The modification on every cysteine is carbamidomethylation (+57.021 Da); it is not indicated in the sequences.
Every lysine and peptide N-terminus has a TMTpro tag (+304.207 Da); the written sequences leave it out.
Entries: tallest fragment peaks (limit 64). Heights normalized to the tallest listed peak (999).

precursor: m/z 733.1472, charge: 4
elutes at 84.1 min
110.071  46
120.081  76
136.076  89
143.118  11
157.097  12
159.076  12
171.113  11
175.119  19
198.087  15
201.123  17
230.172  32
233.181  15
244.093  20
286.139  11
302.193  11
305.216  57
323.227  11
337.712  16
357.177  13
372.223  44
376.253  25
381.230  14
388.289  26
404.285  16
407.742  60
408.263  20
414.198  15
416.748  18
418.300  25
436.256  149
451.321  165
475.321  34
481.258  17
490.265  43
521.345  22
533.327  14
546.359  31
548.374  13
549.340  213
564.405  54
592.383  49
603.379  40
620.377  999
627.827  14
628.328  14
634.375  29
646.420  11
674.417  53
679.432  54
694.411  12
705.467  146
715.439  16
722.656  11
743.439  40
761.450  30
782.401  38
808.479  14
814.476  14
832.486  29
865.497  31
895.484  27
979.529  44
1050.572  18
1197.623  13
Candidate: AVAGASAM(+15.99)FAGLQDLGVANGEDLK
Conf.: 99%
Also possible: none
Modifications: oxidation on M8; Formula: C115[13C]14H211N29[15N]4O41S; Monoisotopic mass: 2928.5512 Da; Cleavages seen: 15 of 23; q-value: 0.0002; Species: Homo sapiens; Neutral mass: 2928.560 Da
Fragment ions:
imm F	120.081
int DLG	286.139
cleaved tag	305.216
int LQD	357.177
b1	376.253
int GLQD	414.198
y1	451.321
b2	475.321
b3	546.359
y2	564.405
b4	603.379
a5	646.420
b5	674.417
y3	679.432
b6-H2O	743.439
b6	761.450
y4	808.479
b7-H2O	814.476
b7	832.486
y5	865.497
b8	979.529
y7	1050.572
b10	1197.623

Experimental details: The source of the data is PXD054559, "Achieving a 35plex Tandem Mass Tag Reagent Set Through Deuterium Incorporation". The sample is from Homo sapiens. Recorded for this sample: material: cells. Protein cleavage by trypsin. The data were collected using HCD fragmentation.